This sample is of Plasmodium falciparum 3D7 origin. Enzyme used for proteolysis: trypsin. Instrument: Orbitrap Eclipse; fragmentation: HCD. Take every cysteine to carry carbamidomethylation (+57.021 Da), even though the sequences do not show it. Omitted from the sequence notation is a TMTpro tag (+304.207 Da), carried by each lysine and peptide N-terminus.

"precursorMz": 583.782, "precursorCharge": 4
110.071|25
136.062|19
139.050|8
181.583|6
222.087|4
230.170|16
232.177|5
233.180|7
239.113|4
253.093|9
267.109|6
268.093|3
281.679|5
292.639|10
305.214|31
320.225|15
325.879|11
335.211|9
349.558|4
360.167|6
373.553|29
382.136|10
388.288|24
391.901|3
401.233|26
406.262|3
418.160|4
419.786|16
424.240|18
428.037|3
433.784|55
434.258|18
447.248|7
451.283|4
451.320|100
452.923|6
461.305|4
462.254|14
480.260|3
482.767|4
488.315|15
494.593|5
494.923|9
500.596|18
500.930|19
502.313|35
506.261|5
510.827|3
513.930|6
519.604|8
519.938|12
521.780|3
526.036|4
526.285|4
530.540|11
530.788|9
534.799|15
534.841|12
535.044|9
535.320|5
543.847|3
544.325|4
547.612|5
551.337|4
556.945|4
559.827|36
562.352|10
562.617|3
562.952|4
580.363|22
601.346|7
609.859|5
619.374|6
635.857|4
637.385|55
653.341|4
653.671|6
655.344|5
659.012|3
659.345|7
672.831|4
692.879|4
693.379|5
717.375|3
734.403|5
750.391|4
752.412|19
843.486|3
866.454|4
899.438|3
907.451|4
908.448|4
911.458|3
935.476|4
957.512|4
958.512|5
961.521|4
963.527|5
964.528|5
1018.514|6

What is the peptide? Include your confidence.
{"EKHDT(+79.97)S(+79.97)NDGEK": "near certain, 99%"}

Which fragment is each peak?
451.320 (y1), 580.363 (y2), 637.385 (y3), 752.412 (y4), 866.454 (y5), 434.258 (b1), 433.784 (b2^2), 502.313 (b3^2), 335.211 (b3^3), 559.827 (b4^2), 373.553 (b4^3), 562.352 (y2-H2O), 281.679 (y2-H2O^2), 619.374 (y3-H2O), 734.403 (y4-H2O), 935.476 (y6-H3PO4), 601.346 (b5-H3PO4^2), 406.262 (a1), 253.093 (internal-HD), 110.071 (H immonium), 305.214 (tag ion)

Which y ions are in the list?
y1, y2, y3, y4 and y5.

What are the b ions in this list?
b1, b2, b3 and b4.

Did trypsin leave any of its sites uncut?
After K2; 1 in total.

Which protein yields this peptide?
WD repeat-containing protein, putative (PF3D7_1228800, Q8I5D0), residues 1591 to 1601.